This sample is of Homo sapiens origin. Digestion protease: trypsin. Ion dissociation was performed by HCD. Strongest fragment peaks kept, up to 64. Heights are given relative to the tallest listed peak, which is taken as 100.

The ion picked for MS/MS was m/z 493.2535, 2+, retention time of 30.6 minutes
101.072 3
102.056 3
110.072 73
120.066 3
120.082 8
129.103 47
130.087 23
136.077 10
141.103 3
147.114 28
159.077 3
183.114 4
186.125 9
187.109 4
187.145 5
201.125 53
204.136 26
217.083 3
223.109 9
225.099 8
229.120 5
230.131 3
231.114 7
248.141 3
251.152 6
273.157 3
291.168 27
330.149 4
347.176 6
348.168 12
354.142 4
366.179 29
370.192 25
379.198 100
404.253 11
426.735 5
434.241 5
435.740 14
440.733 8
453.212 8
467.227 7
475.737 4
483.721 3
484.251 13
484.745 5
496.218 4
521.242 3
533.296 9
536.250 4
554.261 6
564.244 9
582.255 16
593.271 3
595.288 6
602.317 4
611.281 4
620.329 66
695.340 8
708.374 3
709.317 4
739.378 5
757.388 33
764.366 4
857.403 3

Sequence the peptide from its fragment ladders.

The precursor ion at m/z 493.2535 carries charge 2+, so its neutral mass is 984.492 Da.

The y series is read from the C-terminus and starts from water plus a proton (19.018):
y1 147.114: +128.096 = K
y2 204.136: +57.022 = G
y3 291.168: +87.032 = S
y4 404.253: +113.085 = L/I
y5 533.296: +129.043 = E
y6 620.329: +87.033 = S
y7 757.388: +137.059 = H
From: last y ion; to: whole peptide (MH+); difference: 228.11 = tentatively D + L/I, or E + V, or M + P, order unknown

b ladder from the N-terminus, baseline proton = 1.007:
b2 229.120: +228.113 = tentatively D + L/I, or E + V, or M + P, order unknown
b3 366.179: +137.059 = H
b4 453.212: +87.033 = S
b5 582.255: +129.043 = E
b6 695.340: +113.085 = L/I
The gap from the last b ion to the whole peptide (MH+, less water) is 272.15, which corresponds to a gap of unknown composition

What the steps support is [228.113 Da]HSELSGK; they leave the rest open. Any L could be I.

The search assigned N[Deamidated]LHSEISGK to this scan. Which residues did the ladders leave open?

228.113: N[Deamidated]L, 228.111 by calculation
Total: 984.488 Da calculated, 984.492 Da from the precursor.

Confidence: 99%
Marked peaks: 102.06: Imm-E, 110.07: Imm-H, 129.10: y1-H2O, 130.09: y1-NH3, 147.11: y1, 186.13: y2-H2O, 187.11: y2-NH3, 201.13: a2, 204.14: y2, 217.08: SE internal, 225.10: HS internal, 229.12: b2, 251.15: LH internal, 273.16: y3-H2O, 291.17: y3, 354.14: HSE internal, 366.18: b3, 370.19: y7-H2O^2, 379.20: y7^2, 404.25: y4, 426.74: y8-H2O^2, 435.74: y8^2, 453.21: b4, 467.23: LHSE internal, 484.25: parent-H2O^2, 484.75: parent-NH3^2, 533.30: y5, 554.26: a5, 564.24: b5-H2O, 582.26: b5, 602.32: y6-H2O, 620.33: y6, 695.34: b6, 739.38: y7-H2O, 757.39: y7, 764.37: b7-H2O